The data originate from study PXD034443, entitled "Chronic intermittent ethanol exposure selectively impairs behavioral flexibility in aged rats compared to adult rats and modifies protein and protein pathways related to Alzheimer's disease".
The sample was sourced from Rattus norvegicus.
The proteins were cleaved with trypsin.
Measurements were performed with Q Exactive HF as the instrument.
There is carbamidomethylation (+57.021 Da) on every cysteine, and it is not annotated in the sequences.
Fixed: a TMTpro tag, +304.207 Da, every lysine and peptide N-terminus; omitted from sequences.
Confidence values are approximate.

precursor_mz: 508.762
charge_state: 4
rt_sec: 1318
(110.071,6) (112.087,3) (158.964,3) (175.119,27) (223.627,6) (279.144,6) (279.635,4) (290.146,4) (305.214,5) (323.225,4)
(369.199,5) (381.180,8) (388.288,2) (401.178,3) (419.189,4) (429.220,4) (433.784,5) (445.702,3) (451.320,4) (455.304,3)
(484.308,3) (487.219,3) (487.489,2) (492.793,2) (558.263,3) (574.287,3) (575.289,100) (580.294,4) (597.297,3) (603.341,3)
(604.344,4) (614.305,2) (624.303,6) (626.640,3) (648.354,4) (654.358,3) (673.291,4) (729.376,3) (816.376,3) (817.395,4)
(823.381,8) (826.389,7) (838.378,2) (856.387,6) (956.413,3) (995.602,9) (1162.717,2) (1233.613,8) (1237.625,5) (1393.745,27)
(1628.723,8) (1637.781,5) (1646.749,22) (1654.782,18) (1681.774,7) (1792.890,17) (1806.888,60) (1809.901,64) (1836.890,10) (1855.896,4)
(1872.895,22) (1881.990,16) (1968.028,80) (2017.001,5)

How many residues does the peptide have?
11 residues long.

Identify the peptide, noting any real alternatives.
EKEM[Oxidation]EADERDR
Reliability: high, 99%

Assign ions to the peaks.
112.087 immonium R-17, 175.119 y1, 223.627 y3^2+, 279.144 y4-18^2+, 279.635 y4-17^2+, 290.146 y2, 305.214 tag ion, 381.180 y6^2+, 401.178 internal DER, 429.220 y3-17, 433.784 b2^2+, 445.702 y7^2+, 558.263 y4-17, 575.289 y4, 673.291 y5-17, 729.376 b7^2+, 995.602 b3, 1393.745 b7-64

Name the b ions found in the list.
b2, b3 and b7.

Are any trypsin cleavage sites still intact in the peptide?
Cleavage did not occur after K2 and R9; the total is 2.